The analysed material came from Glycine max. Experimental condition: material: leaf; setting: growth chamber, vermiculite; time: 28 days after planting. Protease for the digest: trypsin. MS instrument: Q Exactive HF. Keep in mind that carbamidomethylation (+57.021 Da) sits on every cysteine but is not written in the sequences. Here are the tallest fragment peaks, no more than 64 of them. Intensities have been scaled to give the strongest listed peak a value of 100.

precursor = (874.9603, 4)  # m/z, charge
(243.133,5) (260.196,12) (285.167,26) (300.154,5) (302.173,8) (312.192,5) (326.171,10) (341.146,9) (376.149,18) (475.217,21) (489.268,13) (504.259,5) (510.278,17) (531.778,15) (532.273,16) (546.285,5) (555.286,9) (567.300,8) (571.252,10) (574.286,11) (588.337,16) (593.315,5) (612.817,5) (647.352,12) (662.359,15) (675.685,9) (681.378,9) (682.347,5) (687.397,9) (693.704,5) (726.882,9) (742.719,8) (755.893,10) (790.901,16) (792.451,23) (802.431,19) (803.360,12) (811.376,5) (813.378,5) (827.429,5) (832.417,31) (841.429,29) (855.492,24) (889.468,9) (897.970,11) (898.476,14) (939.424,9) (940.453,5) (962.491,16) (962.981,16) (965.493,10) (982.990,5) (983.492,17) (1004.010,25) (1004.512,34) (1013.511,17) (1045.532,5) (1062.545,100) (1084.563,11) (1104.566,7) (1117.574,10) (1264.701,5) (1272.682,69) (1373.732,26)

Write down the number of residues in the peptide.
Peptide length = 32 residues.

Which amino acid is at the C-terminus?
K (lysine).

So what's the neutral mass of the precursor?
(m/z − 1.00728) × 4 = 3495.812 Da.

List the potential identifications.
{"RQPQGPKPGFMVEGATLETVTPIPYDVVNDLK": 0.99}

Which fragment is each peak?
| m/z | ion |
|---|---|
| 260.196 | y2 |
| 489.268 | y4 |
| 588.337 | y5 |
| 687.397 | y6 |
| 802.431 | y7 |
| 965.493 | y8 |
| 1062.545 | y9 |
| 531.778 | y9++ |
| 1272.682 | y11 |
| 1373.732 | y12 |
| 285.167 | b2 |
| 510.278 | b4 |
| 567.300 | b5 |
| 792.451 | b7 |
| 612.817 | b11++ |
| 662.359 | b12++ |
| 726.882 | b13++ |
| 790.901 | b15++ |
| 841.429 | b16++ |
| 897.970 | b17++ |
| 962.491 | b18++ |
| 675.685 | b19+++ |
| 1117.574 | b31+++ |
| 832.417 | b16-H2O++ |
| 1004.010 | b19-H2O++ |
| 1004.512 | b19-NH3++ |
| 1104.566 | b21-NH3++ |
| 243.133 | LE internal |
| 302.173 | TVT internal |
| 312.192 | TPI internal |
| 376.149 | PYD internal |
| 475.217 | PYDV internal |
| 574.286 | PYDVV internal |
| 898.476 | b17++ iso1 |

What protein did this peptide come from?
60S ribosomal protein L21 (LOC100500046, C6SZS1), residues 130 to 161; it is shared, with other genes numbering 3.

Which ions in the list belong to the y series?
y2, y4, y5, y6, y7, y8, y9, y11 and y12.

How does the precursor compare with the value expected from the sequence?
That is an error of +1.4 ppm, since the calculated m/z is 874.9591.

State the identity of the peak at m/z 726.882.
m/z 726.882: b13++, the first 13 residues (RQPQGPKPGFMVE), charge 2+.